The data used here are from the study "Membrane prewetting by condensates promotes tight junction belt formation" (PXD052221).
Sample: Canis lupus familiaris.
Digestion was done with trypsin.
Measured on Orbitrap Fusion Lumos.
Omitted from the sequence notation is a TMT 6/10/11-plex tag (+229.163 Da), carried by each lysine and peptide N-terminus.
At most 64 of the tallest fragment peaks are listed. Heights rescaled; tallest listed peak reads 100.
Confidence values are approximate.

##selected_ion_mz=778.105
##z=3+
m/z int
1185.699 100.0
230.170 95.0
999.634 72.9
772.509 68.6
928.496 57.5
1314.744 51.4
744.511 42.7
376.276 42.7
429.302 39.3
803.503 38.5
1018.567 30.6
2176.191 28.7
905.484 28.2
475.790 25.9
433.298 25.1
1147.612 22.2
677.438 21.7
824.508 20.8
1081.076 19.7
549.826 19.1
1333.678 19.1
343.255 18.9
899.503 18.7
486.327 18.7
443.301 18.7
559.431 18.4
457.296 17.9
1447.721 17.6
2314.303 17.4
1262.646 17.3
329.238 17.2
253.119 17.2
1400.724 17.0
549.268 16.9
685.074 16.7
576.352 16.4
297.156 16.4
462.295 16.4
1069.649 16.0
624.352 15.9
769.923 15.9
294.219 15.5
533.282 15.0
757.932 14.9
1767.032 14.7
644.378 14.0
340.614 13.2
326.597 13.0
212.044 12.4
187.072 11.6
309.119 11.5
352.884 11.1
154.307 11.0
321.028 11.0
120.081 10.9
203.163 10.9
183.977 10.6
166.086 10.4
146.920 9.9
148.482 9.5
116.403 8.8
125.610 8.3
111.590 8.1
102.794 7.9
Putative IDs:
1) KGQLNADEISLRPAQSF | very strong, 99%
Modified residues: only the fixed ones
Molecular formula: C97[13C]8H172N26[15N]2O31
Theoretical neutral mass: 2331.2952 Da
Precursor neutral mass: 2331.293 Da
Order taken from the database: G2-Q3, L11-R12, P13-Q15
Explained peaks: 120.081 Imm-F; 166.086 y1; 187.072 internal-AD; 230.170 cleaved tag; 253.119 y2; 294.219 b1++; 297.156 internal-PAQ; 443.301 b4++; 549.268 y5; 559.431 a1; 744.511 a3; 757.932 b10++; 772.509 b3; 905.484 y8; 999.634 b5; 1018.567 y9; 1147.612 y10; 1185.699 b7; 1262.646 y11; 1314.744 b8; 1333.678 y12; 1447.721 y13; 1767.032 b12-NH3